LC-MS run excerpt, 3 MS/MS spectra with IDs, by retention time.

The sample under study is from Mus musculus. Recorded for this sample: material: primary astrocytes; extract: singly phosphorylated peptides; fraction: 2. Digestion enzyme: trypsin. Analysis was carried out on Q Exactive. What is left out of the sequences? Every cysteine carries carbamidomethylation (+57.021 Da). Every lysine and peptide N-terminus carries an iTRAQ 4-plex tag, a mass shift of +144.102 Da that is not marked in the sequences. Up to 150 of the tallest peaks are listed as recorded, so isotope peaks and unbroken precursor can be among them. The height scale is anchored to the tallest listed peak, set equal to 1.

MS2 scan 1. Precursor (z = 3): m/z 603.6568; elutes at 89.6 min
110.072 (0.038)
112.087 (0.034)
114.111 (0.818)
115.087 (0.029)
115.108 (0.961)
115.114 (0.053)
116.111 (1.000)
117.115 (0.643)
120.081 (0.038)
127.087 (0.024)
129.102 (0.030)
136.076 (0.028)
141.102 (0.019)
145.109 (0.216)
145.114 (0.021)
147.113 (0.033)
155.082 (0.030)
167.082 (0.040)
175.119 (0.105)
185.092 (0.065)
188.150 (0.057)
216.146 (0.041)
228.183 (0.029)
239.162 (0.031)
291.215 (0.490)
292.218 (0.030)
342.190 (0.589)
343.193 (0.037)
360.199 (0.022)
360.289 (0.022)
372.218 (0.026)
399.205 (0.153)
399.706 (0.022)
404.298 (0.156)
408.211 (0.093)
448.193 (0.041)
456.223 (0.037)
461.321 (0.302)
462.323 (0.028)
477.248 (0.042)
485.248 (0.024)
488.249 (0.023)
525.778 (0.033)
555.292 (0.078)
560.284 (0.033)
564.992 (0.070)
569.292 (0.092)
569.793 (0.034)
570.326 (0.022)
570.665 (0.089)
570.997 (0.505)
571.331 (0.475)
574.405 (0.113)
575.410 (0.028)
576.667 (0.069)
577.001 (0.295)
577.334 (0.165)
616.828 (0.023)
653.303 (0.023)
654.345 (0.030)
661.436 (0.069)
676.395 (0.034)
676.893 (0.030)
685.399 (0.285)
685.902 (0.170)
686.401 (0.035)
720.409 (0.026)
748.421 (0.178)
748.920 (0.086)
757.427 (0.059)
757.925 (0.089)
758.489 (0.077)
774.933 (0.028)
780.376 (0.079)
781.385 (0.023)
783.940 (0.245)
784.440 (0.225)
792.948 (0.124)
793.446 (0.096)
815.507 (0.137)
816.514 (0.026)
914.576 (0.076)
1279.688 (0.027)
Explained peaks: 112.087 imm(R-NH3) | 114.111 reporter | 115.108 reporter | 115.114 reporter | 116.111 reporter | 117.115 reporter | 127.087 int(GP-CO) | 145.109 tag ion | 155.082 int(GP) | 167.082 int(PS-H2O) | 185.092 int(PS) | 188.150 a(1) | 216.146 b(1) | 291.215 y(1) | 292.218 y(1) isotope | 342.190 b(3)-H3PO4 | 343.193 b(3)-H3PO4 isotope | 399.205 b(7)-H3PO4^2 | 399.706 b(7)-H3PO4^2 isotope | 404.298 y(2) | 448.193 b(7)^2 | 456.223 int(PSRD) | 461.321 y(3) | 462.323 y(3) isotope | 477.248 b(9)-H3PO4^2 | 525.778 b(10)-H3PO4^2 | 555.292 int(PSRDV) | 569.292 b(11)-H3PO4^2 | 569.793 b(11)-H3PO4^2 isotope | 570.997 parent-H3PO4^3 | 571.331 parent-H3PO4^3 isotope | 574.405 y(4) | 575.410 y(4) isotope | 654.345 b(13)-H3PO4^2 | 661.436 y(5) | 676.395 y(12)-H2O^2 | 676.893 y(12)-H2O^2 isotope | 685.399 y(12)^2 | 685.902 y(12)^2 isotope | 686.401 y(12)^2 2nd isotope | 748.421 y(14)-H3PO4^2 | 748.920 y(14)-H3PO4^2 isotope | 758.489 y(6) | 815.507 y(7) | 816.514 y(7) isotope | 914.576 y(8)
First choice: AGS[+79.9663]PSRDVGPSLGLK 90% / AGSPS[+79.9663]RDVGPSLGLK 10%
The peaks do not settle the modification site.
Cleavages seen: 10 of 14 | Protein match: Partitioning defective 3 homolog (Pard3, Q99NH2) | Organism: Mus musculus | Measured neutral mass: 1807.949 Da | Residues the ladder does not order: G2-S3, P4-D7

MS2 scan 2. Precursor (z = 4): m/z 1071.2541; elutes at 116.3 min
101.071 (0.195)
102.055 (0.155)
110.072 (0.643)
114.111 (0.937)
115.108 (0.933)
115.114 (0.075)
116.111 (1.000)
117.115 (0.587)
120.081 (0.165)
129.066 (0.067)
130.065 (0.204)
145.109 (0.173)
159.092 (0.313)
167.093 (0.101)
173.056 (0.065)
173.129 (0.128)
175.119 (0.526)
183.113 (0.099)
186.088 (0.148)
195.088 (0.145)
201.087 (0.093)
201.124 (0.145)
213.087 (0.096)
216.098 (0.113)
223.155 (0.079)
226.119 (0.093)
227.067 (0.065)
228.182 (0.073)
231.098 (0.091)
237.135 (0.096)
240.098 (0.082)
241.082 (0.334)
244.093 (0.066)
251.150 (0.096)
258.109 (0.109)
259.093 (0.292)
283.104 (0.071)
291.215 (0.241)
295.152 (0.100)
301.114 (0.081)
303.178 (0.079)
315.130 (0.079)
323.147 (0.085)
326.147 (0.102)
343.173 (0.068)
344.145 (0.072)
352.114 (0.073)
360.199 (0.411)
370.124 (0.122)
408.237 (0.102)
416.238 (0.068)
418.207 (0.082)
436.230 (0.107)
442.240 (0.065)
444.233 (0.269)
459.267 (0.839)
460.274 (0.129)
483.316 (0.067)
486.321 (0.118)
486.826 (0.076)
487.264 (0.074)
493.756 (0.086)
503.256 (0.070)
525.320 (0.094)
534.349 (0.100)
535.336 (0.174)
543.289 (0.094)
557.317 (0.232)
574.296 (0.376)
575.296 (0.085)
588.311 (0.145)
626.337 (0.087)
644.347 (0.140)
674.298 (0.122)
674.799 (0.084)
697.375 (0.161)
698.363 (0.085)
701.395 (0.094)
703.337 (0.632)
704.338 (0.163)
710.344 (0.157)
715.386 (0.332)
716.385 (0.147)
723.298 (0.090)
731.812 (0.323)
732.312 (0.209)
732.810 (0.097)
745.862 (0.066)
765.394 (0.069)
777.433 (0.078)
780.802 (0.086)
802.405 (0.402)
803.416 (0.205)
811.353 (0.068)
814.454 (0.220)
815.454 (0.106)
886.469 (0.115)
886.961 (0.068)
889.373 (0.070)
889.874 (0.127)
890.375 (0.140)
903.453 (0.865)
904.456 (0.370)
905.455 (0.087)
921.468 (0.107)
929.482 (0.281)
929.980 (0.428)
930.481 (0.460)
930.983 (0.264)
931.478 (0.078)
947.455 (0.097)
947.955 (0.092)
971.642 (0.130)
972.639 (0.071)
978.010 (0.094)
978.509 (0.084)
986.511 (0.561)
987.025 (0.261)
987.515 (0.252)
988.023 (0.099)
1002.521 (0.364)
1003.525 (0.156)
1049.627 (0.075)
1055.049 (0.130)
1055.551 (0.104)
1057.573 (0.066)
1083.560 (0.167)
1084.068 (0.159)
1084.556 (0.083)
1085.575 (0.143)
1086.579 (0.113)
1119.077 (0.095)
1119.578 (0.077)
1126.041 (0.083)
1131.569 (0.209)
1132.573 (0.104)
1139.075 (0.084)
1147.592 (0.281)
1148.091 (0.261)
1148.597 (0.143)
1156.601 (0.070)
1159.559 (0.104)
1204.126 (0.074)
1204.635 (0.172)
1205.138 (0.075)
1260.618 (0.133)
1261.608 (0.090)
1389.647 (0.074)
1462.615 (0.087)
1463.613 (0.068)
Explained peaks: 101.071 imm(Q) | 102.055 imm(E) | 110.072 imm(H) | 114.111 reporter | 115.108 reporter | 115.114 reporter | 116.111 reporter | 117.115 reporter | 145.109 tag ion | 175.119 y(1) | 301.114 int(QDG) | 303.178 y(2) | 315.130 int(GQE) | 343.173 y(3)-NH3 | 344.145 int(EDV) | 360.199 y(3) | 416.238 a(3) | 442.240 y(4)-NH3 | 444.233 b(3) | 459.267 y(4) | 460.274 y(4) isotope | 557.317 b(4) | 574.296 y(5) | 575.296 y(5) isotope | 626.337 b(5)-H2O | 644.347 b(5) | 697.375 b(6)-H2O | 698.363 b(6)-NH3 | 703.337 y(6) | 704.338 y(6) isotope | 715.386 b(6) | 716.385 b(6) isotope | 802.405 y(7) | 803.416 y(7) isotope | 814.454 b(7) | 815.454 b(7) isotope | 903.453 y(8) | 904.456 y(8) isotope | 905.455 y(8) 2nd isotope | 1002.521 y(9) | 1003.525 y(9) isotope | 1131.569 y(10) | 1132.573 y(10) isotope | 1260.618 y(11) | 1389.647 y(12)
First choice: NGQLSAVNGVAEQEDVHVQEESQDGQEEEVTVEDVGQR 90%
Cleavages seen: 17 of 37 | Protein match: A-kinase anchor protein 12 (Akap12, Q9WTQ5) | Organism: Mus musculus | Measured neutral mass: 4280.987 Da | Residues the ladder does not order: N1-Q3, N8-Q26

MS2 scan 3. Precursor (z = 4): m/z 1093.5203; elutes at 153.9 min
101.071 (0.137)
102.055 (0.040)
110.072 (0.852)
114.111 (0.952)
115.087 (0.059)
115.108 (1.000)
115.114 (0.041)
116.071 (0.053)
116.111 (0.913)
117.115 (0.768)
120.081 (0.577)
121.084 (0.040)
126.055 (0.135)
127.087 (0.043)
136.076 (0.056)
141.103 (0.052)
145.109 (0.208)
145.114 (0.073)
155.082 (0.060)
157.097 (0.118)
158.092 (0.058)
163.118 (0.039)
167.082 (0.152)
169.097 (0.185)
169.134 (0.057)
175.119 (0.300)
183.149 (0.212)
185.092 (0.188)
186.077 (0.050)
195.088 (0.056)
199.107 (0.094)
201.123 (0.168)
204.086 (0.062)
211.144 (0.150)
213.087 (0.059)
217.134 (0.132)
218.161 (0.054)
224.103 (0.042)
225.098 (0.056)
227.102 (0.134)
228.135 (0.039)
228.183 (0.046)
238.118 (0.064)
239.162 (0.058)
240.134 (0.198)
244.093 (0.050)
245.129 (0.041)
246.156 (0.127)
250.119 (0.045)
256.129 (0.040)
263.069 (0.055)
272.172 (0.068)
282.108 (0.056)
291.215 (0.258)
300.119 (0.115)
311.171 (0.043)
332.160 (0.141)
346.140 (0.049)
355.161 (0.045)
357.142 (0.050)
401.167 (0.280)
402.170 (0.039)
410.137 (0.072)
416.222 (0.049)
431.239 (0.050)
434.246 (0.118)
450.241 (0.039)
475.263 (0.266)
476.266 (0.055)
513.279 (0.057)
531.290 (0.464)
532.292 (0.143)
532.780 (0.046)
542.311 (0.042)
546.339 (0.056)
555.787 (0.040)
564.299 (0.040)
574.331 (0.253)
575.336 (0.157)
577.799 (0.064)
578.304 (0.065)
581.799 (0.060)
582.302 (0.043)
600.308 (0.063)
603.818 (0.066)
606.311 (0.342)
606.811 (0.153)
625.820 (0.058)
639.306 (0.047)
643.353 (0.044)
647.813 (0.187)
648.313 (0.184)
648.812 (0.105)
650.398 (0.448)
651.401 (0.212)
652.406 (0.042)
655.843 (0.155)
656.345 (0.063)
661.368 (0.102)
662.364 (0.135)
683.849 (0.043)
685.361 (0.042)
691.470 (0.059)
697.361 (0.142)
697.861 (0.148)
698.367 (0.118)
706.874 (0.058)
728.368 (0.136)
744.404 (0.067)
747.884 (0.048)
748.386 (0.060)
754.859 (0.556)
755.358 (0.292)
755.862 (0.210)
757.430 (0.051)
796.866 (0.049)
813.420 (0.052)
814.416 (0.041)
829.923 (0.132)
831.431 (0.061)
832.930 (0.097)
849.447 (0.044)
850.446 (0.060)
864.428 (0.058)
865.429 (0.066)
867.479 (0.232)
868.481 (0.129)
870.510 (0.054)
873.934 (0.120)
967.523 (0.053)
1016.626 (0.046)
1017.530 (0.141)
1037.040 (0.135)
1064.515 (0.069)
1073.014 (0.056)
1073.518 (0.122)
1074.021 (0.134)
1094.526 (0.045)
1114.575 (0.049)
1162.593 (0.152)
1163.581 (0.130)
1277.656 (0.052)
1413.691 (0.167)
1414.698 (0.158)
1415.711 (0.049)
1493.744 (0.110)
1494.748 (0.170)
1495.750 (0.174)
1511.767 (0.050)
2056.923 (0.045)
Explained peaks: 101.071 imm(Q) | 110.072 imm(H) | 114.111 reporter | 115.108 reporter | 115.114 reporter | 116.111 reporter | 117.115 reporter | 120.081 imm(F) | 121.084 imm(F) isotope | 145.109 tag ion | 158.092 y(1)-NH3 | 175.119 y(1) | 218.161 a(1) | 238.118 int(SPA-H2O) | 246.156 b(1) | 256.129 int(SPA) | 332.160 int(PFS) | 401.167 int(PSTD) | 402.170 int(PSTD) isotope | 410.137 int(FDM[+15.9949]) | 416.222 y(4)-H2O | 475.263 b(3) | 476.266 b(3) isotope | 513.279 y(5)-H2O | 531.290 y(5) | 532.292 y(5) isotope | 546.339 a(4) | 574.331 b(4) | 575.336 b(4) isotope | 577.799 b(10)^2 | 578.304 b(10)^2 isotope | 581.799 y(11)-H3PO4^2 | 582.302 y(11)-H3PO4^2 isotope | 600.308 y(6)-H3PO4 | 606.311 b(11)^2 | 606.811 b(11)^2 isotope | 643.353 b(5)-H2O | 655.843 b(12)^2 | 656.345 b(12)^2 isotope | 661.368 b(5) | 697.361 b(13)-H2O^2 | 697.861 b(13)-NH3^2 | 698.367 b(13)-NH3^2 isotope | 728.368 y(7)-H3PO4 | 744.404 b(6)-H2O | 831.431 b(7)-H2O | 849.447 b(7) | 864.428 b(16)-NH3^2 | 865.429 y(8)-H3PO4 | 1017.530 b(9) | 1064.515 b(20)-NH3^2 | 1073.014 b(20)^2 | 1073.518 b(20)^2 isotope | 1074.021 b(20)^2 2nd isotope | 1162.593 y(11)-H3PO4
First choice: TTQVSTSPAHGVTVM[+15.9949]SPSTDIFDM[+15.9949]IPFSPISHQS[+79.9663]PTSAR 85%
Cleavages seen: 12 of 38 | Protein match: PTB domain-containing engulfment adapter protein 1 (Gulp1, Q8K2A1) | Organism: Mus musculus | Measured neutral mass: 4370.052 Da | Residues the ladder does not order: T2-Q3, T6-S7, P8-A9, T13-D20, I21-S34, P35-A38